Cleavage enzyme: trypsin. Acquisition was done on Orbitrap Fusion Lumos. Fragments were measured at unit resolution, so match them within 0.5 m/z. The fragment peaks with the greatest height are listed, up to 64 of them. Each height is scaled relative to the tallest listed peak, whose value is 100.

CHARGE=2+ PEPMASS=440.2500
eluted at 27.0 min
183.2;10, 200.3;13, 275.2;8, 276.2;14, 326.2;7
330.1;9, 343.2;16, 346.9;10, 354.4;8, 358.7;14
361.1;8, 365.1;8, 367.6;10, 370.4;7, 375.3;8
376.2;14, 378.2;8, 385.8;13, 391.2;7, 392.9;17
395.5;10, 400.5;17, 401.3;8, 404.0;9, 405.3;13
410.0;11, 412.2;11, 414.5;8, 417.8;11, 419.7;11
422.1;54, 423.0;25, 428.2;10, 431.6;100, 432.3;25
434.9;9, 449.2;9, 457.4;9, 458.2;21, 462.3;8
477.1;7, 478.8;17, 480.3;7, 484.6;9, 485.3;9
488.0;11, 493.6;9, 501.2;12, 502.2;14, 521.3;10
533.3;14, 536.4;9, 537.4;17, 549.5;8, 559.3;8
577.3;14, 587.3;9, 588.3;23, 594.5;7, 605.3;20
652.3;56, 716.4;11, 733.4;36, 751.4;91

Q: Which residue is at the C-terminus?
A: Lysine, written K.

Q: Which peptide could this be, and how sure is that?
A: KVDDFKK
Conf.: 98%

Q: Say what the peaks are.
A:
- y2, 275.2
- y4, 537.4
- y5, 652.3
- y6, 751.4
- y6^2+, 376.2
- b3, 343.2
- b4, 458.2
- b5, 605.3
- b6, 733.4
- y3-NH3, 405.3
- b3-NH3, 326.2
- b5-H2O, 587.3
- b5-NH3, 588.3
- b6-NH3, 716.4
- a2, 200.3
- prec-H2O^2+, 431.6

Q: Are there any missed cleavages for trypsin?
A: The chain stayed uncut after K1 and K6, which makes 2.

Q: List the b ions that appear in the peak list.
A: b3, b4, b5 and b6.

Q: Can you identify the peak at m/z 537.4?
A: m/z 537.4 represents y4, namely the last 4 residues (DFKK), charge 1+.

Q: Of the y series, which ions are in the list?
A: y2, y4, y5 and y6.